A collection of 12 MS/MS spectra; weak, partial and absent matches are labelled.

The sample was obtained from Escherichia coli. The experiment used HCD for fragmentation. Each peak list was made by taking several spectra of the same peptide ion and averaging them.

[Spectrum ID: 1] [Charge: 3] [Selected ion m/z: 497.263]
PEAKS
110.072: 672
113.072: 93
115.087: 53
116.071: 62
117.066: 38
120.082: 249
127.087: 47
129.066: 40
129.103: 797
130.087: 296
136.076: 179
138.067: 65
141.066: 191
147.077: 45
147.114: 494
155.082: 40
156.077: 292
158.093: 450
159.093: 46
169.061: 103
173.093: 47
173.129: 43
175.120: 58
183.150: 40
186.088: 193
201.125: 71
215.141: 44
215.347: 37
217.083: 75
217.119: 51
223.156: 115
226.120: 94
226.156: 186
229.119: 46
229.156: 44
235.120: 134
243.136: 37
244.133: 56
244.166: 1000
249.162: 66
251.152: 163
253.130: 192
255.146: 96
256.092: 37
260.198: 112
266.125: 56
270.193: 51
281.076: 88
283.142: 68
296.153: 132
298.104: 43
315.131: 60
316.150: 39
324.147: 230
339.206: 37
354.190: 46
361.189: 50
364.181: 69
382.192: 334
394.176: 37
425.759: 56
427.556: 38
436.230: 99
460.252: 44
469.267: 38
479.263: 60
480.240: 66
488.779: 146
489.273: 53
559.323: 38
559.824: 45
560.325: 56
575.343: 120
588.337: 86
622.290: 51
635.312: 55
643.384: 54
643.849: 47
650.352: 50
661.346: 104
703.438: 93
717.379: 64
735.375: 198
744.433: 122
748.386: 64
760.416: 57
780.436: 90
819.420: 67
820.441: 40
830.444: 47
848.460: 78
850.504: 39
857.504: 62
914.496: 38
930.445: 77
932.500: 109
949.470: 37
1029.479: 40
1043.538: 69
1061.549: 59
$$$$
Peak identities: y1 +K at 147.114 | y2 +P at 244.166 | y6 at 643.384 | y7 +H at 780.436 | y10^2+ +PQL at 559.824 | y11^2+ +G at 588.337 | b2 +NA at 186.088 | b3 +E at 315.131 | y1-H2O at 129.103 | y1-NH3 at 130.087 | y2-H2O at 226.156 | y12-H2O^2+ at 643.849 | b2-NH3 at 169.061 | b3-NH3 at 298.104 | b9-H2O at 930.445 | a2 at 158.093 | internal GPQ at 283.142 | internal PQL at 339.206 | H immonium at 110.072 | y10^2+ 13C at 560.325
Assignment: NAEGPQLHTNAIPK
Chance of being right: 99%
Modifications: none
Protein: Glutathione reductase (gor, P06715)
Residues: 219-232

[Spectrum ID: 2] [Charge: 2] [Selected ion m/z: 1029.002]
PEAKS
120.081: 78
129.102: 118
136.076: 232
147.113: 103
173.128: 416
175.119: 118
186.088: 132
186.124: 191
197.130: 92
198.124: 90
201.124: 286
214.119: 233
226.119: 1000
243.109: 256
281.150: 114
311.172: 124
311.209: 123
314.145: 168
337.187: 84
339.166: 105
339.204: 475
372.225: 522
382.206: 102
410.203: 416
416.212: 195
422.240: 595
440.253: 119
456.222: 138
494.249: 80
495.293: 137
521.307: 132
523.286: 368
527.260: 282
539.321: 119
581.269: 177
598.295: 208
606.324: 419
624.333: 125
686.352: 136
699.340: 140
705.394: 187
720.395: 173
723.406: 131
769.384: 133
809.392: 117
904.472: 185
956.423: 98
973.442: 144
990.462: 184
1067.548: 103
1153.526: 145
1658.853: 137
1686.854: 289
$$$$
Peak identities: y2 +VY at 281.150 | y3 +T at 382.206 | y4 +I at 495.293 | y6 +PQ at 720.395 | y8 +PS at 904.472 | y9 +Y at 1067.548 | b2 +NV at 214.119 | b4 +NQ at 456.222 | b5 +A at 527.260 | b6 +A at 598.295 | b7 +T at 699.340 | b9 +QY at 990.462 | b10 +Y at 1153.526 | y5-NH3 at 606.324 | b6-NH3 at 581.269 | b8-H2O at 809.392 | b9-NH3 at 973.442 | a2 at 186.124 | internal NQA at 314.145 | internal PQI at 339.204 | internal PSPQ at 410.203 | internal PQIT at 440.253 | internal PSPQI at 523.286 | internal PQITV at 539.321 | internal PSPQIT at 624.333 | Y immonium at 136.076
Assignment: NVNQAATQYYPSPQITVY
Chance of being right: 99%
Modifications: none
Protein: Cell division protein FtsX (ftsX, P0AC30)
Residues: 97-114

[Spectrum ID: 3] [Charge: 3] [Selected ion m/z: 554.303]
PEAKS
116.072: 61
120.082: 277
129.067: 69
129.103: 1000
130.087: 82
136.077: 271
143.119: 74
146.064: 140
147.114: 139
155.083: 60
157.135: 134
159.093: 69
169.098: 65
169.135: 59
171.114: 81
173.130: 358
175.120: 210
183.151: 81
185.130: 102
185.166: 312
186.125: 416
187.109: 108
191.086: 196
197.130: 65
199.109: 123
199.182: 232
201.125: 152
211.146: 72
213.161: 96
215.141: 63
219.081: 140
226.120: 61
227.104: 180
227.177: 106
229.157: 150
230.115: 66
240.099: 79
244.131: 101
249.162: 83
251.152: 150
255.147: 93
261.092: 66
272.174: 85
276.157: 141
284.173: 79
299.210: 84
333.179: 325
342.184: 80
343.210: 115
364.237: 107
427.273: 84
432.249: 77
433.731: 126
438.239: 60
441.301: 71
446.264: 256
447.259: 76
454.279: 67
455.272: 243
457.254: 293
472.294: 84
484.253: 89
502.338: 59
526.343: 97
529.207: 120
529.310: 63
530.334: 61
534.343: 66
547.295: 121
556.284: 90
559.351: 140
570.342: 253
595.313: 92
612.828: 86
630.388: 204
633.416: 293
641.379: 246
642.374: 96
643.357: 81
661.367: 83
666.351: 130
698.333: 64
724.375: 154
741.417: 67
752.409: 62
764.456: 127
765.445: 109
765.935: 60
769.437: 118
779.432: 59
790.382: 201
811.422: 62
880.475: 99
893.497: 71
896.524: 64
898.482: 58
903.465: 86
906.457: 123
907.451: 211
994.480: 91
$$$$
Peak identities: y2 +KE at 276.157 | y3 +G at 333.179 | y4 +L at 446.264 | y5 +L at 559.351 | y6 +A at 630.388 | b2 +MS at 219.081 | b5 +SLK at 547.295 | b7 +QD at 790.382 | b8 +L at 903.465 | y7-NH3 at 741.417 | a2 at 191.086
Assignment: MSSLKQDLQALLGKE
Chance of being right: 99%
Modifications: none
Protein: Macrodomain Ter protein (matP, P0A8N0)
Residues: 136-150

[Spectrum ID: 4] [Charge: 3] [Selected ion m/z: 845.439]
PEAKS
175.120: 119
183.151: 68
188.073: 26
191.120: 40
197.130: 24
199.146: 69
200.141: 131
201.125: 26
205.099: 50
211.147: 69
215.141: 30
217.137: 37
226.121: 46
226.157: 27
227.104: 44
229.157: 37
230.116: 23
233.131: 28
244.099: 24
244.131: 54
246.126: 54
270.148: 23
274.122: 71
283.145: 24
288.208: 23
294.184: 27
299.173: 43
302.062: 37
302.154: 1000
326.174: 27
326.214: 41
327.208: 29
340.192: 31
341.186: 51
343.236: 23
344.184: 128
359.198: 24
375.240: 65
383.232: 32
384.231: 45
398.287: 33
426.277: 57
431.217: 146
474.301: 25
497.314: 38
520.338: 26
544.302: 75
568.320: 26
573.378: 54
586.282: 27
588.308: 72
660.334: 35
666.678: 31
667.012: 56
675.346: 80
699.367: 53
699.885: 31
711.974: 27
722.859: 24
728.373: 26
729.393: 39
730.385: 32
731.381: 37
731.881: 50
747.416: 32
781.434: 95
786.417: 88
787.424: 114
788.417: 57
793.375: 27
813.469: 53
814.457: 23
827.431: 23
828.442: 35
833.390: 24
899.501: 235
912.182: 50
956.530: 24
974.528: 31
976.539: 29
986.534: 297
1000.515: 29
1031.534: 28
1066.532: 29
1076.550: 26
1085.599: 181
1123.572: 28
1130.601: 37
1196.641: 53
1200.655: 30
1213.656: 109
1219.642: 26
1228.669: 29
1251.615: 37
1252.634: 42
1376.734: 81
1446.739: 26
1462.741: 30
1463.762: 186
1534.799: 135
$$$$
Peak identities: y1 +R at 175.120 | y2 +I at 288.208 | y3 +S at 375.240 | y4 +V at 474.301 | y5 +V at 573.378 | y8 +PND at 899.501 | y9 +S at 986.534 | y10 +V at 1085.599 | y11 +Q at 1213.656 | y12 +Y at 1376.734 | y13 +S at 1463.762 | y14 +A at 1534.799 | b9 at 1000.515 | y11-NH3 at 1196.641 | y13-NH3 at 1446.739 | internal NIA at 299.173 | internal VNI at 327.208 | internal VVNI at 426.277
Assignment: M[Oxidation]VN[Deamidated]GRVVNIASYQVSPNDVVSIR
Chance of being right: 85%
Runners-up: M[Oxidation]VNGRVVN[Deamidated]IASYQVSPNDVVSIR (15%)
The site of the modification is ambiguous.
Modifications: oxidation on M1 and deamidation on N3
Protein: Small ribosomal subunit protein uS4 (rpsD, P0A7V8)
Residues: 124-146

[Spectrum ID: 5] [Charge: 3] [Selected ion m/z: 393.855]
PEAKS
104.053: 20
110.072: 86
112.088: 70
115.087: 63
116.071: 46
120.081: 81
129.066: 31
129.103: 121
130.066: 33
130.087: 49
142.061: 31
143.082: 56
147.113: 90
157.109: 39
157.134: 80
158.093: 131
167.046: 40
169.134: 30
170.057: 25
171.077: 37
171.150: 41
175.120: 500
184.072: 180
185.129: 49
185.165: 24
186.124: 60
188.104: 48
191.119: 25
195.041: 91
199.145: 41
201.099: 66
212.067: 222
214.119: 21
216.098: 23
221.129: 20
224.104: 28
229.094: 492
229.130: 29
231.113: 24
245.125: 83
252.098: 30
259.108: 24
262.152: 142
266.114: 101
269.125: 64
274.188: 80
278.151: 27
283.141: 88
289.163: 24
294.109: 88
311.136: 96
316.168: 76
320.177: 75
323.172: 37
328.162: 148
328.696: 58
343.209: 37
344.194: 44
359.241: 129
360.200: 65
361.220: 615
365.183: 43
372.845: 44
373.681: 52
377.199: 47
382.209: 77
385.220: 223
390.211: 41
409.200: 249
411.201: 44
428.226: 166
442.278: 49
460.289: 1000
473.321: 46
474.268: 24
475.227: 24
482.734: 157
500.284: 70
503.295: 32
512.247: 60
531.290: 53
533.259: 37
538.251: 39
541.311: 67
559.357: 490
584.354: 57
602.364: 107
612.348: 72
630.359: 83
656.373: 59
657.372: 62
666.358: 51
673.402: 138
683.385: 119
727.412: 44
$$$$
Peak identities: y1 +R at 175.120 | y3 +GG at 289.163 | y4 +A at 360.200 | y5 +D at 475.227 | y6^2+ +R at 316.168 | y7^2+ +D at 373.681 | y8^2+ +A at 409.200 | y9^2+ +F at 482.734 | y10^2+ +T at 533.259 | b2 +NT at 216.098 | y1-H2O at 157.109 | y1-NH3 at 158.093 | a2 at 188.104 | R-NH3 immonium at 112.088 | F immonium at 120.081
Assignment: NTFADRDAGGR
Chance of being right: 99%
Modifications: none
Protein: Glucarate dehydratase (gudD, P0AES2)
Residues: 89-99

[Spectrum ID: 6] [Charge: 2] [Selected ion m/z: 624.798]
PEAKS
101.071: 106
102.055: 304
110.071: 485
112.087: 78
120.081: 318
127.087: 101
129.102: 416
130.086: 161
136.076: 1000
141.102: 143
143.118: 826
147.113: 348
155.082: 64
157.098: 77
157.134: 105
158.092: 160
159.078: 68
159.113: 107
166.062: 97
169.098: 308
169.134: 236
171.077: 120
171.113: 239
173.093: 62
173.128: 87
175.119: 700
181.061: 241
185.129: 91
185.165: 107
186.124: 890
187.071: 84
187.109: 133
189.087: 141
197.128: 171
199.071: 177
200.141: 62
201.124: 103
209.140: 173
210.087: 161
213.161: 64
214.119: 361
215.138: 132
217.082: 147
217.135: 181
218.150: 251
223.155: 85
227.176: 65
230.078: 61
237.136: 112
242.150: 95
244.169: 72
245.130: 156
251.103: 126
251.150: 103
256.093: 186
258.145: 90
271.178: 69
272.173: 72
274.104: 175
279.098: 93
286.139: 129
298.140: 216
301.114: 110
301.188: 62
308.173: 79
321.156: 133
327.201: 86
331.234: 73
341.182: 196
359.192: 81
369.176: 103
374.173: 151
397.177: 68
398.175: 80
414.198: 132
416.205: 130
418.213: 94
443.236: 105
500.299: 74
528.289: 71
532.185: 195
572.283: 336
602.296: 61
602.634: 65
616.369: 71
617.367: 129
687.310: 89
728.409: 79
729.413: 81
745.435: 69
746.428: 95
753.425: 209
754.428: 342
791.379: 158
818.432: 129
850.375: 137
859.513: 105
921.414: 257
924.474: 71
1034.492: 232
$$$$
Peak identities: y1 +R at 175.119 | y4 +AYY at 572.283 | y5 +D at 687.310 | y6 +Y at 850.375 | y7 +A at 921.414 | y8 +L at 1034.492 | y1-NH3 at 158.092 | y2-NH3 at 321.156 | a2 at 187.109 | R-NH3 immonium at 112.087 | Y immonium at 136.076
Assignment: N[Deamidated]VLAYDAYYR
Chance of being right: 99%
Modifications: deamidation on N1
Protein: Soluble lytic murein transglycosylase (slt, P0AGC3)
Residues: 617-626

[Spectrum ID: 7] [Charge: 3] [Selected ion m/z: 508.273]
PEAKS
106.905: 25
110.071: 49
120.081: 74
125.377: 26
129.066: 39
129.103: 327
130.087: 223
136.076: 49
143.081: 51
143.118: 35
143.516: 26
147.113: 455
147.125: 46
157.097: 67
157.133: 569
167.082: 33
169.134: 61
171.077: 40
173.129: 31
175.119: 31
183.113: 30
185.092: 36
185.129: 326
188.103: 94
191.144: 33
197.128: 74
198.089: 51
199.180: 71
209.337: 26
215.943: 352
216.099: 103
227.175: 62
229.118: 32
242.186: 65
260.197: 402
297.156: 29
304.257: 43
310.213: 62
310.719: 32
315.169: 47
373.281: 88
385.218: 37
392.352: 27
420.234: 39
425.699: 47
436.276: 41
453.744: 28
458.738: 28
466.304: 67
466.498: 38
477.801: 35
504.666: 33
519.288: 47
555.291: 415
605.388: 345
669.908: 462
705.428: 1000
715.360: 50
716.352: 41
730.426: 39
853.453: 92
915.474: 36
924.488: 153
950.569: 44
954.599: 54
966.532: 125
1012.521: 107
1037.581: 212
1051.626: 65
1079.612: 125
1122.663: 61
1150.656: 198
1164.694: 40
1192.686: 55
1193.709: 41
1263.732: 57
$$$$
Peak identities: y1 +K at 147.113 | y2 +L at 260.197 | y3 +C[Carbamidomethyl] at 420.234 | y6 +SAH at 715.360 | y8 +SL at 915.474 | y9 +P at 1012.521 | y10^2+ +P at 555.291 | b2 +NT at 216.099 | b3 +V at 315.169 | b10 at 966.532 | y1-H2O at 129.103 | y1-NH3 at 130.087 | y2-H2O at 242.186 | b2-H2O at 198.089 | b3-H2O at 297.156 | a2 at 188.103 | H immonium at 110.071 | y6 13C at 716.352
Assignment: NTVVPPSLSAHC[Carbamidomethyl]LK
Chance of being right: 99%
Modifications: carbamidomethylation on C12
Protein: Magnesium-transporting ATPase, P-type 1 (mgtA, P0ABB8)
Residues: 31-44

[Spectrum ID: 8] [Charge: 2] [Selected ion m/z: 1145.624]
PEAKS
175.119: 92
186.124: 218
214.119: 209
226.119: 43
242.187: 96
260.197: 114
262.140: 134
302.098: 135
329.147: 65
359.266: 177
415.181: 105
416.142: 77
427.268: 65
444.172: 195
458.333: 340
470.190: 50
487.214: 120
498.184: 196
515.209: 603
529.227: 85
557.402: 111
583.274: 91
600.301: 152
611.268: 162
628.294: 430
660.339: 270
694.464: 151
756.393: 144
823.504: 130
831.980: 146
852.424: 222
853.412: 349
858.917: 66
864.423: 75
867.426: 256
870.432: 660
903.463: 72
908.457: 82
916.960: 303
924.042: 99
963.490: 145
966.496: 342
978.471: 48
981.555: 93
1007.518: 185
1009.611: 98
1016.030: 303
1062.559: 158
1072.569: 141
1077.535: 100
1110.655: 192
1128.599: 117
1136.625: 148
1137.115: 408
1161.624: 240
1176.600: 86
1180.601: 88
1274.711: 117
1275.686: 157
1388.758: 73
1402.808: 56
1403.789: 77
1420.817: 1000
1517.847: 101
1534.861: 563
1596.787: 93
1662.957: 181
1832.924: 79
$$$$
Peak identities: y2 +LK at 260.197 | y3 +V at 359.266 | y4 +V at 458.333 | y5 +V at 557.402 | y6 +H at 694.464 | y7 +E at 823.504 | y9 +SV at 1009.611 | y10 +T at 1110.655 | y13 +PNV at 1420.817 | y14 +N at 1534.861 | y15 +K at 1662.957 | y15^2+ at 831.980 | y17^2+ +AL at 924.042 | y18^2+ +D at 981.555 | b2 +NV at 214.119 | b3 +D at 329.147 | b4 +D at 444.172 | b5 +A at 515.209 | b6 +L at 628.294 | b7 +K at 756.393 | b8 +N at 870.432 | b11 +PNV at 1180.601 | b15 at 1596.787 | b16^2+ +H at 867.426 | b17 +V at 1832.924 | b17^2+ at 916.960 | b18^2+ +V at 966.496 | b19^2+ +V at 1016.030 | b20^2+ +L at 1072.569 | y2-H2O at 242.187 | y13-H2O at 1402.808 | y13-NH3 at 1403.789 | b5-NH3 at 498.184 | b6-NH3 at 611.268 | b8-H2O at 852.424 | b8-NH3 at 853.412 | b16-NH3^2+ at 858.917 | b19-NH3^2+ at 1007.518 | a2 at 186.124 | a5 at 487.214 | a6 at 600.301 | prec-H2O^2+ at 1136.625 | prec-NH3^2+ at 1137.115 | internal DDA at 302.098 | internal DDAL at 415.181 | internal ALKN at 427.268
Assignment: NVDDALKNPNVTSVEHVVVLK
Chance of being right: 99%
Modifications: none
Protein: Acetyl-coenzyme A synthetase (acs, P27550)
Residues: 201-221

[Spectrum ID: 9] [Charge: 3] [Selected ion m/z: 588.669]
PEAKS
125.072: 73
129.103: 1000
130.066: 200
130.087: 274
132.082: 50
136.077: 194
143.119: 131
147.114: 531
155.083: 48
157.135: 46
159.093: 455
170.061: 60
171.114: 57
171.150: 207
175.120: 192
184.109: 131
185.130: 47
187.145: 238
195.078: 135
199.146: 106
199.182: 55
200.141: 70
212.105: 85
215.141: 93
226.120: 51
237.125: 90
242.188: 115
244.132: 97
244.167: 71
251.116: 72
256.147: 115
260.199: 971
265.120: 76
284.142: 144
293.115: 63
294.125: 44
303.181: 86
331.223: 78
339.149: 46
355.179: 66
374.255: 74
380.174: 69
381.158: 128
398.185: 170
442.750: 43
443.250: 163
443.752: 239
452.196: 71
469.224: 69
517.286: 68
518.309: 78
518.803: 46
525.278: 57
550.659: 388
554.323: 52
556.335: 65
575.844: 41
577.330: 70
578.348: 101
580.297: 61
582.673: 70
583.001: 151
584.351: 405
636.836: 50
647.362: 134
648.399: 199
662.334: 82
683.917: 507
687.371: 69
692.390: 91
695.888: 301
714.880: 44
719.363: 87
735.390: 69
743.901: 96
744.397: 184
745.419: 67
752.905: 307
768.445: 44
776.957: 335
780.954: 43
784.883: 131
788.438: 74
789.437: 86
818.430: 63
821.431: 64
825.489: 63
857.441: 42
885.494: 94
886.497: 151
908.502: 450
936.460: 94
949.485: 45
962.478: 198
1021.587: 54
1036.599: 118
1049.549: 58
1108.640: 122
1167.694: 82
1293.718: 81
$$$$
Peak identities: y1 +K at 147.114 | y2 +L at 260.199 | y10 at 1167.694 | y10^2+ at 584.351 | y11^2+ +K at 648.399 | y12^2+ +A at 683.917 | y13^2+ +W at 776.957 | y13^3+ at 518.309 | y14^2+ +P at 825.489 | y14^3+ at 550.659 | b2 +NP at 212.105 | b3 +W at 398.185 | b4 +A at 469.224 | b13^2+ at 752.905 | y1-H2O at 129.103 | y1-NH3 at 130.087 | y2-H2O at 242.188 | y13-NH3^2+ at 768.445 | b2-NH3 at 195.078 | b3-H2O at 380.174 | b3-NH3 at 381.158 | b4-NH3 at 452.196 | b5-NH3 at 580.297 | b13-H2O^2+ at 743.901 | b13-NH3^2+ at 744.397 | a2 at 184.109 | prec-H2O^3+ at 582.673 | prec-NH3^3+ at 583.001 | internal AK at 200.141 | internal PW-CO at 256.147 | internal PW at 284.142 | internal PWA at 355.179 | W immonium at 159.093
Assignment: NPWAKPLRQVQADLK
Chance of being right: 99%
Modifications: none
Protein: Cell division protein DamX (damX, P11557)
Residues: 414-428

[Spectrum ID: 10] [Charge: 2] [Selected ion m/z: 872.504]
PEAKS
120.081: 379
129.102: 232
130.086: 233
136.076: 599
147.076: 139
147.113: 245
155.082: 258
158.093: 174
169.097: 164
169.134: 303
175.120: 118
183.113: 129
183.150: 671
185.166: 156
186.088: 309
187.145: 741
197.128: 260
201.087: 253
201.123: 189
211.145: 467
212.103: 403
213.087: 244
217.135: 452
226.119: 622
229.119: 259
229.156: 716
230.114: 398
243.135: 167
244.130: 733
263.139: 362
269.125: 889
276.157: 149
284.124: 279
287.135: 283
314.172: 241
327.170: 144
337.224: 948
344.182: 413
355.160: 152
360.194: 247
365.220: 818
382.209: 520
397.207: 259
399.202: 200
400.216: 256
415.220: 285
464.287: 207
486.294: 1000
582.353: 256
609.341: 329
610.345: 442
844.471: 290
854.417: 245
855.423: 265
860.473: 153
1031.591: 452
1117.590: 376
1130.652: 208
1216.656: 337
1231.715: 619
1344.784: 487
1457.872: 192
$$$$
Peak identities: y1 +K at 147.113 | y9 at 1031.591 | y10 +V at 1130.652 | y11 +T at 1231.715 | y12 +I at 1344.784 | y13 +I at 1457.872 | b2 +NA at 186.088 | b3 +T at 287.135 | b4 +I at 400.216 | y1-H2O at 129.102 | y1-NH3 at 130.086 | b3-H2O at 269.125 | b4-H2O at 382.209 | b12-H2O at 1216.656 | a2 at 158.093 | Y immonium at 136.076
Assignment: NATIITVSSYIAHLLK
Chance of being right: 90%
Modifications: none

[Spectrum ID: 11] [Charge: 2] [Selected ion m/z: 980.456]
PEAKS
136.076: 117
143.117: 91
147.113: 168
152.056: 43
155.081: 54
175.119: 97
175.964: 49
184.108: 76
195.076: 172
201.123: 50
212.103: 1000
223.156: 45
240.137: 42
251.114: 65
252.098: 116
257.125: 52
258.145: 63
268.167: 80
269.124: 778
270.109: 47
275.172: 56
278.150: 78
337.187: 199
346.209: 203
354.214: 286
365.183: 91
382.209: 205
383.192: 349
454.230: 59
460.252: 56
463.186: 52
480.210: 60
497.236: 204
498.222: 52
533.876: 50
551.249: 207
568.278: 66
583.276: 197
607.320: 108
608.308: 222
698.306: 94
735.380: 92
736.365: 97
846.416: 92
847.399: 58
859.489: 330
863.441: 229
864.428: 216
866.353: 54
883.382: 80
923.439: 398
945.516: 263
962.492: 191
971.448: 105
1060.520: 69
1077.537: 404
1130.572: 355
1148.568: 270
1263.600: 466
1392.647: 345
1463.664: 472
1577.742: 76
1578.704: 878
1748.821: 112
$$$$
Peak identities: y1 +K at 147.113 | y2 +Q at 275.172 | y3 +A at 346.209 | y4 +N at 460.252 | y5 +F at 607.320 | y6 +Q at 735.380 | y7 +Q at 863.441 | y9 +N[Deamidated]V at 1077.537 | y10 +A at 1148.568 | y11 +D at 1263.600 | y12 +E at 1392.647 | y13 +A at 1463.664 | y14 +D at 1578.704 | y16 +GI at 1748.821 | y17^2+ +P at 923.439 | b2 +NP at 212.103 | b3 +G at 269.124 | b4 +I at 382.209 | b5 +D at 497.236 | b6 +A at 568.278 | b9 +EDA at 883.382 | y2-NH3 at 258.145 | b2-NH3 at 195.076 | b3-H2O at 251.114 | b3-NH3 at 252.098 | b4-NH3 at 365.183 | b5-NH3 at 480.210 | b6-NH3 at 551.249 | b9-NH3 at 866.353 | a2 at 184.108 | a4 at 354.214 | prec-H2O^2+ at 971.448 | internal PG at 155.081 | internal QQ at 257.125 | internal PGI at 268.167 | internal PGID at 383.192 | internal PGIDA at 454.230 | internal PGIDAE at 583.276
Assignment: NPGIDAEDAN[Deamidated]VQQFNAQK
Chance of being right: 70%
Runners-up: NPGIDAEDANVQQFN[Deamidated]AQK (25%)
The site of the modification is ambiguous.
Protein: Acidic protein MsyB (msyB, P25738)
Residues: 22-39

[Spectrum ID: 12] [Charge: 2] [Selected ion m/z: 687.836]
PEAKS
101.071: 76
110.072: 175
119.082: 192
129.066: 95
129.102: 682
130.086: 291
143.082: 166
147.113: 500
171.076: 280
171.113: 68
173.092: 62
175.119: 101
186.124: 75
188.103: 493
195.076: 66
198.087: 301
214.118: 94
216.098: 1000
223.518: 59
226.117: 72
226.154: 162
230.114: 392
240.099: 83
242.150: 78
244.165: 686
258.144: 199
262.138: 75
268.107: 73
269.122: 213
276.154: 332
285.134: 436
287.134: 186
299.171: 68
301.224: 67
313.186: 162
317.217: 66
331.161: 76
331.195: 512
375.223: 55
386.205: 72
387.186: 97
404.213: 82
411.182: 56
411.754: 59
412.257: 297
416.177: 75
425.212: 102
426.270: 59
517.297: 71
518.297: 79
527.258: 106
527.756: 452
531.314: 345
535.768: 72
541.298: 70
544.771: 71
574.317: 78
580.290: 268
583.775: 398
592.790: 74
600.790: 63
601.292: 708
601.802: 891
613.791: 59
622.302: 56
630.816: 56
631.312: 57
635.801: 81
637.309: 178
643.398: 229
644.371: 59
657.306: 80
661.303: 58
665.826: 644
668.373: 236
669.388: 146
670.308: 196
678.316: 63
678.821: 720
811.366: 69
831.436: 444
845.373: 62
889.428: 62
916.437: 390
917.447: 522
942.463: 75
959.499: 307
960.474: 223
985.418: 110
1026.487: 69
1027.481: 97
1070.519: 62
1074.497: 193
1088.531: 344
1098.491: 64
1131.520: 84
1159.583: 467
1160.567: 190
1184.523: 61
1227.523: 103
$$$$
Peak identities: y1 +K at 147.113 | y2 +P at 244.165 | y3 +S at 331.195 | y5 +SI at 531.314 | y6 +H at 668.373 | y7 +Y at 831.436 | y8 +Q at 959.499 | y9 +E at 1088.531 | y9^2+ at 544.771 | y10 +A at 1159.583 | y10^2+ at 580.290 | y11^2+ +T at 630.816 | b2 +NT at 216.098 | b3 +A at 287.134 | b4 +E at 416.177 | y1-H2O at 129.102 | y1-NH3 at 130.086 | y2-H2O at 226.154 | y3-H2O at 313.186 | y4-H2O at 426.270 | y8-NH3 at 942.463 | y9-H2O at 1070.519 | y9-H2O^2+ at 535.768 | y11-NH3^2+ at 622.302 | b2-H2O at 198.087 | b3-H2O at 269.122 | a2 at 188.103 | internal TA at 173.092 | internal HSIS at 425.212 | Q immonium at 101.071 | H immonium at 110.072 | y11^2+ 13C at 631.312
Assignment: NTAEQYHSISPK
Chance of being right: 99%
Modifications: none
Protein: Phosphoenolpyruvate carboxylase (ppc, P00864)
Residues: 83-94